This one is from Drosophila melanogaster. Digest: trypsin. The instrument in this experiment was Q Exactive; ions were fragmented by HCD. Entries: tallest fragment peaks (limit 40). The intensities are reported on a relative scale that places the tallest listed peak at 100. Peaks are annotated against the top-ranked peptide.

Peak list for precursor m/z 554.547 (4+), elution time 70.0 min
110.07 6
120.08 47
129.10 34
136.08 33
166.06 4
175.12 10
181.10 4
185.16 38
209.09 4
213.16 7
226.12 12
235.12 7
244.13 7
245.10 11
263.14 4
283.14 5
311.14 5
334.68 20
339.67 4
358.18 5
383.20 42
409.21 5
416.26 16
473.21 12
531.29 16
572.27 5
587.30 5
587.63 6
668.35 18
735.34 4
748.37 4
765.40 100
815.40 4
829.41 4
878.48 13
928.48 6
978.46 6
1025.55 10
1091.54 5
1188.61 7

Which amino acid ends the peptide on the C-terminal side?
Arginine [R].

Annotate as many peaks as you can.
175.12  y1
416.26  y3
531.29  y4
668.35  y5
334.68  y5++
765.40  y6
383.20  y6++
878.48  y7
1025.55  y8
1188.61  y9
587.30  y14+++
213.16  b2
928.48  b8
748.37  y6-NH3
185.16  a2
235.12  int. PH
244.13  int. DK
245.10  int. PM(ox)
263.14  int. VY
283.14  int. YF-CO
311.14  int. YF
358.18  int. PM(ox)L
473.21  int. PM(ox)LD
572.27  int. PM(ox)LDV
735.34  int. PM(ox)LDVY
110.07  immonium H
120.08  immonium F
136.08  immonium Y
587.63  y14+++ iso1

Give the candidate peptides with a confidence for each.
1. VLDKPM(ox)LDVYFLPHDLQR: 99%

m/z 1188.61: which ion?
You are looking at y9 at m/z 1188.61, which corresponds to the last 9 residues (YFLPHDLQR), charge 1+.